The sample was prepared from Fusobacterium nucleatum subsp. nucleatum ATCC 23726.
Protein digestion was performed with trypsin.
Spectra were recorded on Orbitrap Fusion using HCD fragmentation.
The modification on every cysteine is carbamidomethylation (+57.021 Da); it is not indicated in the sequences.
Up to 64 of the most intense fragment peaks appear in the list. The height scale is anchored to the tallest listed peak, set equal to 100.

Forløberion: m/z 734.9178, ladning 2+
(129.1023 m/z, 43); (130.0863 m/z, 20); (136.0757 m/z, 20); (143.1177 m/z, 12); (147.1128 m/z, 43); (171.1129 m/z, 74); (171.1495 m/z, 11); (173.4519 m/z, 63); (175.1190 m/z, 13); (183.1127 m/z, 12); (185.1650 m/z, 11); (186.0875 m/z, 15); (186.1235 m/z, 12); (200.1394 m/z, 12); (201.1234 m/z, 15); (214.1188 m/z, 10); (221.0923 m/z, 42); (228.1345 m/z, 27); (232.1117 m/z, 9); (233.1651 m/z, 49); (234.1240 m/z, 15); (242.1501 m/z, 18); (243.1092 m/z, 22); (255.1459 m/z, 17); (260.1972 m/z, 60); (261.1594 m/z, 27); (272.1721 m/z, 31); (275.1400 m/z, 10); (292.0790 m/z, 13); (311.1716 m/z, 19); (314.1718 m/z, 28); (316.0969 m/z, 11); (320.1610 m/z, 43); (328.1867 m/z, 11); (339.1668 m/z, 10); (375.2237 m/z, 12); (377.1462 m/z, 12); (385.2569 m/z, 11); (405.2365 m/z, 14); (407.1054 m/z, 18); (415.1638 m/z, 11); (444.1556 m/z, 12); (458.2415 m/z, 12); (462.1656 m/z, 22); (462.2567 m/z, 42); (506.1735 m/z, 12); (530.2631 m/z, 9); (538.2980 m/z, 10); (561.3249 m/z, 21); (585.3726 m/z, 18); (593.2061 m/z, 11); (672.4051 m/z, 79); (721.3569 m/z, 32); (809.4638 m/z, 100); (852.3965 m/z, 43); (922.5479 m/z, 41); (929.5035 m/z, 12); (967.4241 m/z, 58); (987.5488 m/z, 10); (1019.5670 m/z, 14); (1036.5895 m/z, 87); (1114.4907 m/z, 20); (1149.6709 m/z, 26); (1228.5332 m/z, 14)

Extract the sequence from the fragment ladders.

In neutral form, the 2+ precursor at m/z 734.9178 has a mass of 1467.821 Da.

Start at 19.018 (water plus a proton) and follow the y series from the C-terminus:
y1 175.1190: +156.1012 = R
y2 272.1721: +97.0531 = P
y3 385.2569: +113.0848 = L/I
y5 585.3726: +200.1157 = maybe L/I + S, or T + V; order not shown
y6 672.4051: +87.0325 = S
y7 809.4638: +137.0587 = H
y8 922.5479: +113.0841 = L/I
y9 1036.5895: +114.0416 = N
y10 1149.6709: +113.0814 = L/I
Whole peptide (MH+) minus the last y ion: 319.16 = maybe R + Y; order not shown

Series: b; read from: N-terminus; start: a proton (1.007):
b2 221.0923: +220.0850 = maybe G + Y; order not shown
b3 320.1610: +99.0687 = V

What the steps support is [220.0850]VLNLHS[200.1157]LPR; they leave the rest open. L = Leu or Ile.

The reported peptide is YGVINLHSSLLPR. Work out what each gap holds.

The gap of 220.0850 is YG, calculated 220.085.
The gap of 200.1157 is SL, calculated 200.116.
Peptide mass: 1467.820 Da (calculated).

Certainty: 99%
Peak labels: 175.1190 = y_1; 272.1721 = y_2; 385.2569 = y_3; 585.3726 = y_5; 672.4051 = y_6; 809.4638 = y_7; 405.2365 = y_7^2; 922.5479 = y_8; 1036.5895 = y_9; 1149.6709 = y_10; 221.0923 = b_2; 320.1610 = b_3; 255.1459 = y_2-17; 1019.5670 = y_9-17; 530.2631 = b_5-17; 136.0757 = immonium Y
Probable co-eluting peptide: IGANFDMCVSDIK (2+), giving 147.1128 = y_1; 171.1129 = b_2; 242.1501 = b_3; 260.1972 = y_2; 375.2237 = y_3; 462.2567 = y_4; 561.3249 = y_5; 721.3569 = y_6; 852.3965 = y_7; 967.4241 = y_8; 1114.4907 = y_9; 1228.5332 = y_10